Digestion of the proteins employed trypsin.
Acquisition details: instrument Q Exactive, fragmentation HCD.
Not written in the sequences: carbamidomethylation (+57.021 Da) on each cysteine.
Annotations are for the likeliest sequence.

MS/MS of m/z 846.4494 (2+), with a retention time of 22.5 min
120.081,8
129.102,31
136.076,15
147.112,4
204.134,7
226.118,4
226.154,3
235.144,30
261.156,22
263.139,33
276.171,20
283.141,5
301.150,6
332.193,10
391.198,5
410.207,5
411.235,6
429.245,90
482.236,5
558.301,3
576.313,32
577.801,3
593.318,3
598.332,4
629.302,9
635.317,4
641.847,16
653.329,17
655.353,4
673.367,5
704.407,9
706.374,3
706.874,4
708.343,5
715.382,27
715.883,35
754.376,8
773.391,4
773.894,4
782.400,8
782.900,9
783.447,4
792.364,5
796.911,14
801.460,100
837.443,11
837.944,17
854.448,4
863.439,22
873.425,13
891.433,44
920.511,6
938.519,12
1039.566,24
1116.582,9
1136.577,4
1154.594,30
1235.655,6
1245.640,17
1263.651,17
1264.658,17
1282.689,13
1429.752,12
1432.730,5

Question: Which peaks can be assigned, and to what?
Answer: y(8) = 801.46, y(5) = 429.25, b(7) = 891.43, y(13)^2+i = 715.88, b(2) = 263.14, y(6) = 576.31, y(1)-H2O = 129.10, a(2) = 235.14, y(11) = 1154.59, y(13)^2 = 715.38, y(10) = 1039.57, a(7) = 863.44, y(3) = 261.16, int(FK) = 276.17, b(10)+i = 1264.66, precursor-H2O^2+i = 837.94, b(10)-H2O = 1245.64, b(10) = 1263.65, b(5) = 653.33, y(12)^2 = 641.85, imm. Y = 136.08, y(14)^2 = 796.91, b(7)-H2O = 873.43, y(12) = 1282.69, y(13) = 1429.75, y(9) = 938.52, precursor-H2O^2 = 837.44, y(4) = 332.19, b(9) = 1116.58, y(7) = 704.41, b(6) = 754.38, imm. F = 120.08, y(2) = 204.13, a(10) = 1235.66, int(KDTH) = 482.24, int(FKD) = 391.20, b(3) = 410.21, int(PAGG) = 283.14, y(1) = 147.11, b(5)-H2O = 635.32, y(11)-H2O = 1136.58, int(PKFPAG) = 598.33, b(14)^2+i = 773.89, y(13)-NH3^2 = 706.87, int(PAG) = 226.12, b(14)^2 = 773.39, int(PK) = 226.15, y(13)-H2O^2 = 706.37, y(11)^2 = 577.80

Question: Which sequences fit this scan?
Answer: VYFKDTHPKFPAGGK
Conf.: near certain

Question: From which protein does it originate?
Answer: NADH-cytochrome b5 reductase 3 (CYB5R3, P00387), residues 112 to 126.

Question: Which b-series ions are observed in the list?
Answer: b2, b3, b5, b6, b7, b9, b10 and b14.

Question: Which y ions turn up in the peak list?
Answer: y1, y2, y3, y4, y5, y6, y7, y8, y9, y10, y11, y12, y13 and y14.